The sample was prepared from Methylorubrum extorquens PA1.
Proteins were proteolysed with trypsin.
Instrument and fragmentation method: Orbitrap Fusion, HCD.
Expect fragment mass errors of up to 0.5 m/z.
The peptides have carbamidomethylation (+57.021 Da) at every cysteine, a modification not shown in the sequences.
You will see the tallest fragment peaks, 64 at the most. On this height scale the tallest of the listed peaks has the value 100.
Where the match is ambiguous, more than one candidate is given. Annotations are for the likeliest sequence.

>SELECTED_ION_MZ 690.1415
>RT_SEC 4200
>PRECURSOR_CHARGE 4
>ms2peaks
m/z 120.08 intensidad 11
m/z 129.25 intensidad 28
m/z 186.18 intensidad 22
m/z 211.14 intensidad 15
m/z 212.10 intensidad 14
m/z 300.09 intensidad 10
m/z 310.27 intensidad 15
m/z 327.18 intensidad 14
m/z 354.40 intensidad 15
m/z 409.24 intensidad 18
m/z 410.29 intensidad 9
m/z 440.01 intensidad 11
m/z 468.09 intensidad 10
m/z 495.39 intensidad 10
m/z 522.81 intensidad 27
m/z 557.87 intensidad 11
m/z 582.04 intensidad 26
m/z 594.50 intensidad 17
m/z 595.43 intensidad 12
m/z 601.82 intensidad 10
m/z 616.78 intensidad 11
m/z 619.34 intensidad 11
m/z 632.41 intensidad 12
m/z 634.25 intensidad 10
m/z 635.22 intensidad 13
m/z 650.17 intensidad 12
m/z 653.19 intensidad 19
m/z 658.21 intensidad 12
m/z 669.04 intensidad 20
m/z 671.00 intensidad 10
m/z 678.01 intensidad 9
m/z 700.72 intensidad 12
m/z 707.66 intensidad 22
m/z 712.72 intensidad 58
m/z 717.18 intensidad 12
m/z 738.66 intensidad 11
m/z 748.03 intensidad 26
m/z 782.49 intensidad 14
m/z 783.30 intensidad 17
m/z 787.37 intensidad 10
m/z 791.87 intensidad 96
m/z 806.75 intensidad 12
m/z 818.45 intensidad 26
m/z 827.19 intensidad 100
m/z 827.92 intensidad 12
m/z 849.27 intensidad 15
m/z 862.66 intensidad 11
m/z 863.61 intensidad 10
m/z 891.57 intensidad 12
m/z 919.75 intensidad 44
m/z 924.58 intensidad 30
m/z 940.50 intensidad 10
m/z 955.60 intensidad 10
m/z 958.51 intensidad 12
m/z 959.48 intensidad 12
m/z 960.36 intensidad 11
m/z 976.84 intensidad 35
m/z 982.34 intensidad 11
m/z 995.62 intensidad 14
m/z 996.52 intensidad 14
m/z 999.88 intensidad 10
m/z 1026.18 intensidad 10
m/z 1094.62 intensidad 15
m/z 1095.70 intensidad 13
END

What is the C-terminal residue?
Arginine, written R.

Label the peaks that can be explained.
  186.18 b2
  354.40 b7 2+
  495.39 b5
  594.50 b6
  632.41 b14 2+
  669.04 y12 2+
  707.66 b7
  712.72 y13 2+
  748.03 y14 2+
  791.87 y15 2+
  806.75 b8
  827.19 y16 2+
  862.66 y17 2+
  919.75 y19 2+
  924.58 y8
  976.84 y20 2+
  995.62 y9
  1026.18 y21 2+
  1094.62 y10

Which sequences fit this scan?
GKPIVVLVNGGAASASEIVAGALQDHKR, 99%

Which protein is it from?
Peptidase S41 (BK022_26465, A0A1S1NZK6), residues 288 to 315.

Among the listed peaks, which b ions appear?
b2, b5, b6, b7, b8 and b14.

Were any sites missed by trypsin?
1, after K27.